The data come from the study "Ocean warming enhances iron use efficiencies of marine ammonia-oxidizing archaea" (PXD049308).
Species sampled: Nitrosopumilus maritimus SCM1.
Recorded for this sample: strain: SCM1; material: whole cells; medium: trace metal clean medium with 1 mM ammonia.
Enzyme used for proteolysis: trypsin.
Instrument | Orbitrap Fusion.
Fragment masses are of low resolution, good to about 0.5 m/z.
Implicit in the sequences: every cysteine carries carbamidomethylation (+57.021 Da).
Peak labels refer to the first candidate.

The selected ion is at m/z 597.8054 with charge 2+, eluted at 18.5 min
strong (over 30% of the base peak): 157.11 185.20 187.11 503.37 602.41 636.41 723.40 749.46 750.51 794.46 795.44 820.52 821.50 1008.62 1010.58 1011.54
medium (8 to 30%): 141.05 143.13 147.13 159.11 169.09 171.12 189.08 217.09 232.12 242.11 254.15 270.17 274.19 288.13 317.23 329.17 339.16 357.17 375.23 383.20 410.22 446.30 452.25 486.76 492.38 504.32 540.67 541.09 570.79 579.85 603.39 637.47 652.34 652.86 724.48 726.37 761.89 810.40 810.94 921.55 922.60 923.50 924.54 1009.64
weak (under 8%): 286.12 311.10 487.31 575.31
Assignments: 749.46 (y(7)), 820.52 (y(8)), 503.37 (y(5)), 602.41 (y(6)), 1008.62 (y(10)), 750.51 (y(7) M+1), 821.50 (y(8) M+1), 187.11 (b(2)), 921.55 (y(9)), 357.17 (b(4)-H2O), 1009.64 (y(10) M+1), 317.23 (y(3)), 159.11 (a(2)), 504.32 (y(5) M+1), 922.60 (y(9) M+1), 603.39 (y(6) M+1), 446.30 (y(4) or b(5)), 375.23 (b(4)), 274.19 (b(3)), 169.09 (b(2)-H2O), 147.13 (y(1)), 575.31 (b(6)-H2O)
Proposed sequence: ADSTAFVGEGLK (confidence 99%)
Modifications: none
Molecular formula: C52H83N13O19
Precursor error: +2.9 ppm
Matched intensity: 43%
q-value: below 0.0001
Source protein: Chemotaxis protein (Nmar_0445, A9A5E2)
Protein positions: 307-318
Species: Nitrosopumilus maritimus
Measured neutral mass: 1193.596 Da
Order taken from the database: A1-D2, G8-E9, G10-L11